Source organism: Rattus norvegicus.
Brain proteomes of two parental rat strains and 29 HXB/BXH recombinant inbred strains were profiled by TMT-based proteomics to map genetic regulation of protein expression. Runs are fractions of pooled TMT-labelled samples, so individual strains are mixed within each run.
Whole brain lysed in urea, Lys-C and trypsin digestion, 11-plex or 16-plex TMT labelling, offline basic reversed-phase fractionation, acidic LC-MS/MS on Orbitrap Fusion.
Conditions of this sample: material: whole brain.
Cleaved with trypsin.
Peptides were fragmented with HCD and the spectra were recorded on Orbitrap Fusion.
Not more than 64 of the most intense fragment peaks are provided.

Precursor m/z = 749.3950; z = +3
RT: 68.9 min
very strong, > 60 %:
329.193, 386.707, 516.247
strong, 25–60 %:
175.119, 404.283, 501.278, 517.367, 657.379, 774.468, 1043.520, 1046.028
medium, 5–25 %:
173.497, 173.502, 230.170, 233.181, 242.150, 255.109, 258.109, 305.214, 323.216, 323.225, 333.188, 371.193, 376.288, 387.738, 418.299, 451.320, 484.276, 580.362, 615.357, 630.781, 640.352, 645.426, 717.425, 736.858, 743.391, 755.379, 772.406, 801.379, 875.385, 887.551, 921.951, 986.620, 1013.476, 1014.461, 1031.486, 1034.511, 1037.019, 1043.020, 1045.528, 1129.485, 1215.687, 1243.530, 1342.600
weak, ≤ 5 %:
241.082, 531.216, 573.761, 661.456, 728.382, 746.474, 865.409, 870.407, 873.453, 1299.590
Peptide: (+304.21)-VLQELVNDGSDDRPAGTR 99%
Monoisotopic mass: 2245.1623 Da
Intensity explained: 74%
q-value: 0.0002
From protein: PDZ and LIM domain protein 3 (Pdlim3, Q66HS7)
Residues: 254-271
Taxon: Rattus norvegicus
Residues the ladder does not order: G9-D11, P14-A15, G16-T17
Identified fragments:
mz,ion
175.119,y1
333.188,y3
501.278,y5
657.379,y6
329.193,y6²⁺
772.406,y7
386.707,y7²⁺
1031.486,y10
516.247,y10²⁺
573.761,y11²⁺
630.781,y12²⁺
736.858,y14²⁺
801.379,y15²⁺
865.409,y16²⁺
921.951,y17²⁺
404.283,b1
517.367,b2
645.426,b3
774.468,b4
887.551,b5
986.620,b6
1215.687,b8
873.453,b13²⁺
640.352,y6-NH3
755.379,y7-NH3
870.407,y8-NH3
1013.476,y10-H2O
1014.461,y10-NH3
1129.485,y11-NH3
1243.530,y12-NH3
1342.600,y13-NH3
376.288,a1
746.474,a4
743.391,precursor-H2O³⁺
242.150,int(LQ)
258.109,int(QE)
371.193,int(LQE)
484.276,int(LQEL)
305.214,cleaved tag